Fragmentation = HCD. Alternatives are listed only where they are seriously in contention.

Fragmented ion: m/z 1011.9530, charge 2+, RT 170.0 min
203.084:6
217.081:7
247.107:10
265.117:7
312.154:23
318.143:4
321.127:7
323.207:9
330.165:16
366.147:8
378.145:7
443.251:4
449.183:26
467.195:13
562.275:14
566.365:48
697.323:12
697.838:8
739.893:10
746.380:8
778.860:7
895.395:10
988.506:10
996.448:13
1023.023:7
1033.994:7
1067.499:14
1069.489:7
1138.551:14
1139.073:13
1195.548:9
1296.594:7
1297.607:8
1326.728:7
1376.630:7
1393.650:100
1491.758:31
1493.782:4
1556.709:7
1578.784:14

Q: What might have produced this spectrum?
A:
1. MAYTYPTGAATFADMQQR [99%]

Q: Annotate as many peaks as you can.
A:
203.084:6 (b2)
217.081:7 (none)
247.107:10 (int YT-18)
265.117:7 (int YT)
312.154:23 (none)
318.143:4 (none)
321.127:7 (none)
323.207:9 (none)
330.165:16 (none)
366.147:8 (b3)
378.145:7 (none)
443.251:4 (none)
449.183:26 (b4-18)
467.195:13 (b4)
562.275:14 (y4)
566.365:48 (none)
697.323:12 (y13(2+))
697.838:8 (none)
739.893:10 (none)
746.380:8 (none)
778.860:7 (y14(2+))
895.395:10 (none)
988.506:10 (none)
996.448:13 (y8)
1023.023:7 (none)
1033.994:7 (none)
1067.499:14 (y9)
1069.489:7 (none)
1138.551:14 (none)
1139.073:13 (none)
1195.548:9 (y11)
1296.594:7 (y12)
1297.607:8 (y12+i)
1326.728:7 (none)
1376.630:7 (y13-17)
1393.650:100 (y13)
1491.758:31 (none)
1493.782:4 (none)
1556.709:7 (y14)
1578.784:14 (none)

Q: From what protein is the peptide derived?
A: Zinc finger E-box-binding homeobox 2 (ZEB2, O60315), residues 935 to 952.

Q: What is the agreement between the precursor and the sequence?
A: Error -3.0 ppm vs. calculated m/z 1011.9560.

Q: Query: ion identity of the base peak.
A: m/z 1393.650 corresponds to y13, i.e. the last 13 residues (PTGAATFADMQQR), charge 1+.

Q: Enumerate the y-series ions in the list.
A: y4, y8, y9, y11, y12, y13 and y14.